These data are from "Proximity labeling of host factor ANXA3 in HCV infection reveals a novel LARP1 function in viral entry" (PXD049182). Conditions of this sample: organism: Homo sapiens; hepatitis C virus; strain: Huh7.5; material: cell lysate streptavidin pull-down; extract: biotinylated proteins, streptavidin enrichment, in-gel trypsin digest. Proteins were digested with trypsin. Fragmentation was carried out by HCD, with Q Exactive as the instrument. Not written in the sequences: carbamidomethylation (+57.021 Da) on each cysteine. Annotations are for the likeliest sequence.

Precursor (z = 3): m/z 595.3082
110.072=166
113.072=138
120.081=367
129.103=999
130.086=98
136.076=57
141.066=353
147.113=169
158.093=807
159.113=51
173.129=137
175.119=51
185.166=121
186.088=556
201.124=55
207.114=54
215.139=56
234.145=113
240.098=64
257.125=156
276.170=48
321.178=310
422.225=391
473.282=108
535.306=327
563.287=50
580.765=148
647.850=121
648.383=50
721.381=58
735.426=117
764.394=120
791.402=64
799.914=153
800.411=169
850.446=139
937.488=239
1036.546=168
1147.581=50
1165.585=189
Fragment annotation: 147.113 is y1 +K, 234.145 is y2 +S, 321.178 is y3 +S, 422.225 is y4 +T, 535.306 is y5 +L, 648.383 is y6 +L, 735.426 is y7 +S, 850.446 is y8 +D, 937.488 is y9 +S, 1036.546 is y10 +V, 1165.585 is y11 +E, 764.394 is y14^2+ +SFK, 799.914 is y15^2+ +A, 186.088 is b2 +NA, 257.125 is b3 +A, 129.103 is y1-H2O, 130.086 is y1-NH3, 1147.581 is y11-H2O, 791.402 is y15-NH3^2+, 240.098 is b3-NH3, 158.093 is a2, 173.129 is SL-CO internal, 201.124 is SL internal, 215.139 is LT internal, 276.170 is FK internal, 120.081 is Imm-F, 800.411 is y15^2+ isotope
Interpretation: NAASFKEVSDSLLTSSK
Reliability: confident
Other candidates: none close
Mods: none; Calculated mass: 1782.9000 Da; Share of listed intensity explained: 81%; Precursor neutral mass: 1782.903 Da